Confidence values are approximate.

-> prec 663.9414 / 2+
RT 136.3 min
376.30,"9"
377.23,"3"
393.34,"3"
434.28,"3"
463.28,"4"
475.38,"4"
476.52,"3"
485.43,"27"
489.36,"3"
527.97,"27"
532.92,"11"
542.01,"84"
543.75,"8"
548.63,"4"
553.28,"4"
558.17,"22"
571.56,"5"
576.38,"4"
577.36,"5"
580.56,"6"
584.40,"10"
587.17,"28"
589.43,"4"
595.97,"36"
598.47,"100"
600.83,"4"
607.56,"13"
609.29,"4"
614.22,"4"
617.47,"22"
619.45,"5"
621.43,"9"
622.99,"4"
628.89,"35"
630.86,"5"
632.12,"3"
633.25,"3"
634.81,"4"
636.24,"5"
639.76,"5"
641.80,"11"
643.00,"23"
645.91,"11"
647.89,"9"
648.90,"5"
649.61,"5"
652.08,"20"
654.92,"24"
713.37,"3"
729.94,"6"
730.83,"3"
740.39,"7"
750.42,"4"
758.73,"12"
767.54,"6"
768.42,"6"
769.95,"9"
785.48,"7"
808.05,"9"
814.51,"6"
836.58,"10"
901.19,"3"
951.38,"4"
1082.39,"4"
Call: (tmt)-K(tmt)PTPSLLI
Est. probability: 0.98
Precursor error: -0.4 ppm
Intensity explained: 36%
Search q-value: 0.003
Species: Homo sapiens
Order taken from the database: P4-L6
Ion assignments:
376.30,"9" ?
377.23,"3" ?
393.34,"3" ?
434.28,"3" ?
463.28,"4" ?
475.38,"4" ?
476.52,"3" ?
485.43,"27" ?
489.36,"3" ?
527.97,"27" ?
532.92,"11" ?
542.01,"84" y(5)
543.75,"8" ?
548.63,"4" ?
553.28,"4" ?
558.17,"22" ?
571.56,"5" ?
576.38,"4" ?
577.36,"5" ?
580.56,"6" ?
584.40,"10" ?
587.17,"28" b(1)
589.43,"4" ?
595.97,"36" ?
598.47,"100" b(7)^2
600.83,"4" ?
607.56,"13" ?
609.29,"4" ?
614.22,"4" ?
617.47,"22" ?
619.45,"5" ?
621.43,"9" ?
622.99,"4" ?
628.89,"35" ?
630.86,"5" ?
632.12,"3" ?
633.25,"3" ?
634.81,"4" ?
636.24,"5" ?
639.76,"5" ?
641.80,"11" ?
643.00,"23" y(6)
645.91,"11" ?
647.89,"9" ?
648.90,"5" ?
649.61,"5" ?
652.08,"20" ?
654.92,"24" prec-18^2
713.37,"3" ?
729.94,"6" ?
730.83,"3" ?
740.39,"7" ?
750.42,"4" ?
758.73,"12" ?
767.54,"6" ?
768.42,"6" ?
769.95,"9" ?
785.48,"7" ?
808.05,"9" ?
814.51,"6" ?
836.58,"10" ?
901.19,"3" ?
951.38,"4" b(5)-18
1082.39,"4" b(6)

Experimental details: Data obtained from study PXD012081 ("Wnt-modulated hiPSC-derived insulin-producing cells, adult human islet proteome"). The sample material stems from Homo sapiens. Sample details: run type: fraction series; material: hiPSC-derived pancreatic endocrine cells and adult pancreatic islets (mixed in TMT pool); extract: basic pH reversed-phase peptide fraction. The sample was digested using trypsin. The mass spectrometer used was Orbitrap Fusion, with CID as the fragmentation method. MS2 resolution: low (0.5 m/z tolerance).